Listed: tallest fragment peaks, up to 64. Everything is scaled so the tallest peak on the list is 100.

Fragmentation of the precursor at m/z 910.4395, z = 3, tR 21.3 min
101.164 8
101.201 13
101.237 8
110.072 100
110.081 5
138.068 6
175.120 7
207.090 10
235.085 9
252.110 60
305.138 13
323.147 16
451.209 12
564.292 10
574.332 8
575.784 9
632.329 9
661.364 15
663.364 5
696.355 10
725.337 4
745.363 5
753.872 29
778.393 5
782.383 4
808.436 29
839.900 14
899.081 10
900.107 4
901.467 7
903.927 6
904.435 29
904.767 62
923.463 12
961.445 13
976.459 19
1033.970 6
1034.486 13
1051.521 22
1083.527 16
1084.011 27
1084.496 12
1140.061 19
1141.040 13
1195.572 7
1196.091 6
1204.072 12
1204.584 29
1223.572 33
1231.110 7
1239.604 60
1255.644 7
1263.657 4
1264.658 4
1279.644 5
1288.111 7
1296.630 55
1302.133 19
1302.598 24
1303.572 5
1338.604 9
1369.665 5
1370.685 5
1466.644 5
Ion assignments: 175.12 y1 +R, 574.33 y5, 661.36 y6 +S, 808.44 y7 +F, 923.46 y8 +D, 1051.52 y9 +Q, 1223.57 y11 +GD, 1338.60 y12 +D, 1466.64 y13 +Q, 976.46 y17^2+, 1033.97 y18^2+ +D, 1083.53 y19^2+ +V, 1140.06 y20^2+ +I, 1204.07 y21^2+ +Q, 1239.60 y22^2+ +A, 1296.63 y23^2+ +N, 252.11 b2 +HN, 323.15 b3 +A, 451.21 b4 +Q, 564.29 b5 +I, 663.36 b6 +V, 778.39 b7 +D, 575.78 b10^2+ +KES(fo), 1263.66 b11 +I, 632.33 b11^2+, 696.36 b12^2+ +Q, 753.87 b13^2+ +D, 782.38 b14^2+ +G, 839.90 b15^2+ +D, 903.93 b16^2+ +Q, 961.45 b17^2+ +D, 1034.49 y9-NH3, 1195.57 y21-NH3^2+, 1231.11 y22-NH3^2+, 1288.11 y23-NH3^2+, 235.09 b2-NH3, 305.14 b3-H2O, 745.36 b13-NH3^2+, 904.44 parent-H2O^3+, 904.77 parent-NH3^3+, 110.07 imm. H, 1204.58 y21^2+ isotope, 1264.66 b11 isotope
Likeliest peptide: HNAQIVDKES(fo)IQDGDQDFSAQVTR, 80%
Measured neutral mass: 2728.297 Da

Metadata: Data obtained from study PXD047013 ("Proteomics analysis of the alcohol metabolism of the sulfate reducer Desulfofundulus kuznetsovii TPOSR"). Organism(s): Desulfofundulus sp. TPOSR. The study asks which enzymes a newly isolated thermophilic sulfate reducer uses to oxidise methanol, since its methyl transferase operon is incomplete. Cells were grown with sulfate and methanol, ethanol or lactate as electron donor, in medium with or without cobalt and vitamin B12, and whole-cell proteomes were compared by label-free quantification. Sample conditions: strain: TPOSR (DSM 110707); genome: GCF_011393055.1; material: cells; treatment: methanol (20 mM) as electron donor; time: mid-exponential phase. Cleaved with trypsin. Acquired on Orbitrap Exploris 480 with HCD.